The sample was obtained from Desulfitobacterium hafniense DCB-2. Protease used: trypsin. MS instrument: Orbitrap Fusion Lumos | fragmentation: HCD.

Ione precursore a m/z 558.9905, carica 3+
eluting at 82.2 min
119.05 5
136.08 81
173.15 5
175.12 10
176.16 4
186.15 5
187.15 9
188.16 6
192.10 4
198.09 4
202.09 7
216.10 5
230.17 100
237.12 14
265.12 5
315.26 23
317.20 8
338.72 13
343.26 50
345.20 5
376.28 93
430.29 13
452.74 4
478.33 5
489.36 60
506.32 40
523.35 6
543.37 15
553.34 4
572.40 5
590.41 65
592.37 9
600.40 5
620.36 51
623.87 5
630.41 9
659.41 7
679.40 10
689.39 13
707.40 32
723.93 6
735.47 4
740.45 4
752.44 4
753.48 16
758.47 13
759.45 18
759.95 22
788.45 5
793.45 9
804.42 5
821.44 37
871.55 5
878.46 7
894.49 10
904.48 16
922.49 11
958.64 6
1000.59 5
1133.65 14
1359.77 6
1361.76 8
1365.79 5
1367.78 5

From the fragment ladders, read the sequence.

Neutral precursor mass: 1673.950 Da, from m/z 558.9905 at charge 3+.

y ladder (C-terminus first), start = water + proton (19.018):
y1 376.28: +357.26 = K(+229.16)
y2 489.36: +113.08 = L/I
y3 590.41: +101.05 = T
y4 753.48: +163.07 = Y
Interval from the last y ion to the full peptide (MH+): 921.48 = unidentified residues

The b series is read from the N-terminus and starts from a proton (1.007):
b1 343.26: +342.25 = L/I with the terminal +229.16
b2 506.32: +163.06 = Y
b3 620.36: +114.04 = N
b4 707.40: +87.04 = S
b5 821.44: +114.04 = N
b6 922.49: +101.05 = T

(+229.16)-IYNSNTYTLK(+229.16), calculated mass 1673.939 Da, is the peptide that was matched. The mass differences alone cannot distinguish L from I.

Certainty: 0.99
Peaks accounted for:
| m/z | ion |
|---|---|
| 376.28 | y1 |
| 489.36 | y2 |
| 590.41 | y3 |
| 753.48 | y4 |
| 343.26 | b1 |
| 506.32 | b2 |
| 620.36 | b3 |
| 707.40 | b4 |
| 821.44 | b5 |
| 922.49 | b6 |
| 572.40 | y3-H2O |
| 735.47 | y4-H2O |
| 689.39 | b4-H2O |
| 804.42 | b5-NH3 |
| 904.48 | b6-H2O |
| 315.26 | a1 |
| 478.33 | a2 |
| 592.37 | a3 |
| 679.40 | a4 |
| 793.45 | a5 |
| 894.49 | a6 |
| 198.09 | int(NT-H2O) |
| 216.10 | int(NT) |
| 237.12 | int(TY-CO) |
| 265.12 | int(TY) |
| 136.08 | imm. Y |
| 230.17 | cleaved tag |
Further peaks fit a co-eluting peptide: (+229.16)-SLISQLESGK(+229.16)R (3+, m/z 559.35): y1 175.12, b2 430.29, b3 543.37, b4 630.41, b5 758.47, b6 871.55, b7 1000.59, y8 1133.65